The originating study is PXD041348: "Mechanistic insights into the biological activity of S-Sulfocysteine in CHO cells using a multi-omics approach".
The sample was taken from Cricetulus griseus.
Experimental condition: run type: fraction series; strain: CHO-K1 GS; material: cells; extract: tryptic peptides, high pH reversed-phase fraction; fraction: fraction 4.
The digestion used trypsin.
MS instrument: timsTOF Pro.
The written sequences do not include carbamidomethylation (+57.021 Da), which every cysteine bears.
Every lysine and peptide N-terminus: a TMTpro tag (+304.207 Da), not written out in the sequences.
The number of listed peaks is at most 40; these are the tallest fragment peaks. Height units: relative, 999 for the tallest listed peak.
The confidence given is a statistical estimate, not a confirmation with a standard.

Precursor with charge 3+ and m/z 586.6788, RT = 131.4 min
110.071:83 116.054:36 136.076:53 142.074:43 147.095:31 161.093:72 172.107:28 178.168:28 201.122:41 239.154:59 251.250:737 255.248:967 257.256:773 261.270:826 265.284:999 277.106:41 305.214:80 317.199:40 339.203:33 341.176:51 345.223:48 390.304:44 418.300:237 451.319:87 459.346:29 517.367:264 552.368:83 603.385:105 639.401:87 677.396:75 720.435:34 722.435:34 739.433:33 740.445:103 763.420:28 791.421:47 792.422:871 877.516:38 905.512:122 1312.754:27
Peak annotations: 451.319 y1 +K | 552.368 y2 +T | 639.401 y3 +S | 740.445 y4 +T | 418.300 b1 +L | 517.367 b2 +V | 677.396 b3 +C | 792.422 b4 +D | 905.512 b5 +L | 722.435 y4-H2O | 390.304 a1 | 877.516 a5 | 305.214 whole tag
Candidates:
* LVCDLITSTK (confident)
Theoretical neutral mass: 1757.0254 Da | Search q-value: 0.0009 | Neutral mass: 1757.015 Da